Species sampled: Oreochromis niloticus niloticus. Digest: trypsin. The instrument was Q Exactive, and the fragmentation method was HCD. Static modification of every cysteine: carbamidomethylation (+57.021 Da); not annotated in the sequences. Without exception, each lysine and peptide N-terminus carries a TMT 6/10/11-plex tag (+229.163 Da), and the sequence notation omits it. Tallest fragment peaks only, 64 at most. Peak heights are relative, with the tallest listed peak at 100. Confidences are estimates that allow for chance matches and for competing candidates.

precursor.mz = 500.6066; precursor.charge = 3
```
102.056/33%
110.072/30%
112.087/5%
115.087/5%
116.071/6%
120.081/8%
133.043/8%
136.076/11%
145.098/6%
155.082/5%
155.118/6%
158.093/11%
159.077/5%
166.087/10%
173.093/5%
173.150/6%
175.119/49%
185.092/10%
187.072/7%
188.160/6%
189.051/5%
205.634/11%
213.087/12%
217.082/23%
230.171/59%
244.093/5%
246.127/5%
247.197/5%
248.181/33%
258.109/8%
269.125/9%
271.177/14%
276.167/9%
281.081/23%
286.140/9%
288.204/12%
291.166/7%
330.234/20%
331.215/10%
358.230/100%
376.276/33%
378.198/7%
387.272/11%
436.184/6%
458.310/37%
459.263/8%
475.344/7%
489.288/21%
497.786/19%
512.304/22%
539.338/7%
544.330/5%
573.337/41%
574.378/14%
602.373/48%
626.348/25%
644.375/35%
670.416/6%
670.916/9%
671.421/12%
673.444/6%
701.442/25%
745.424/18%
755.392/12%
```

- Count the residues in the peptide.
  Length: 12 residues.

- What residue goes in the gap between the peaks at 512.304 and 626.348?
  The difference is 114.044, which corresponds to asparagine (N), residue mass 114.043.

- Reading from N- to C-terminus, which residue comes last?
  Arginine [R].

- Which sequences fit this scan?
  1) QPGNETADAVLR (99%)

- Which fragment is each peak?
  102.056 [imm(E)]; 112.087 [imm(R-NH3)]; 158.093 [y1-NH3]; 175.119 [y1]; 230.171 [whole tag]; 258.109 [internal ADA]; 269.125 [internal PGN]; 271.177 [y2-NH3]; 286.140 [internal DAV]; 288.204 [y2]; 330.234 [a1]; 358.230 [b1]; 387.272 [y3]; 458.310 [y4]; 512.304 [b3]; 573.337 [y5]; 626.348 [b4]; 644.375 [y6]; 745.424 [y7]; 755.392 [b5]